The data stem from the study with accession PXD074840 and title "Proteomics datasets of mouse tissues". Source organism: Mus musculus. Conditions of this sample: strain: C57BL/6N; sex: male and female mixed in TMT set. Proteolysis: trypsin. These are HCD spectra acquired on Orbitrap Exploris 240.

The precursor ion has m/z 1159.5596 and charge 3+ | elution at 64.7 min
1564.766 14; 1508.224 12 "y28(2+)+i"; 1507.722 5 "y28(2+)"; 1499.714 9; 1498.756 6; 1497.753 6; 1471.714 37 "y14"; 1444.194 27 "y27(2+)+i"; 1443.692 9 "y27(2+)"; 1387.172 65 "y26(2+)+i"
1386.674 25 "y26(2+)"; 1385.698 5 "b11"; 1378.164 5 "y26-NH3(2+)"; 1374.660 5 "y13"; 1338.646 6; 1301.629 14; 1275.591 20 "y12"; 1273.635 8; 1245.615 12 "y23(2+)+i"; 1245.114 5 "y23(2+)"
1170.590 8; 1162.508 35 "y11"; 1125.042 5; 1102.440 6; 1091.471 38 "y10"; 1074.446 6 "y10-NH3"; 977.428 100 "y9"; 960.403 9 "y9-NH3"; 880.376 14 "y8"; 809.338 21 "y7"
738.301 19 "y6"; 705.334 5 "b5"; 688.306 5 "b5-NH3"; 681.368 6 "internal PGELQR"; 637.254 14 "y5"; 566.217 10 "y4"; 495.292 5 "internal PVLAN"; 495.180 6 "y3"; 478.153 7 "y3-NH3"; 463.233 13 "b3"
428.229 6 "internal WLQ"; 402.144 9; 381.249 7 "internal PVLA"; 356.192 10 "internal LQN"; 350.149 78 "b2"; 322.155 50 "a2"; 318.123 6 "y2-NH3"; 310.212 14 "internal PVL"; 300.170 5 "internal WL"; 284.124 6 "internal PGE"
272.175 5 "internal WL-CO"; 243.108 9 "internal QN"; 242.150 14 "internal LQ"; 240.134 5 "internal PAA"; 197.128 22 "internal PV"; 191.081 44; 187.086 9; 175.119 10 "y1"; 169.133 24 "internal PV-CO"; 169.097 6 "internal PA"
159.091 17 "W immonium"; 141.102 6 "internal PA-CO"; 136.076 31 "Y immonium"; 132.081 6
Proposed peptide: YWLQNPGELQRPSFSAMPVLANPAATAAC[Carbamidomethyl]C[Carbamidomethyl]R, 0.99
Modified residues: carbamidomethylation on C29 and carbamidomethylation on C30; Molecular formula: C152H234N44O44S3; Monoisotopic mass: 3475.6588 Da; Mass error: -0.5 ppm; Matched intensity: 85%; Backbone bonds with an ion: 19 of 30; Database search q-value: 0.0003; Observed mass: 3475.657 Da; Residues whose order the peaks leave open: Y1-W2, P6-E8, L9-R11, P12-M17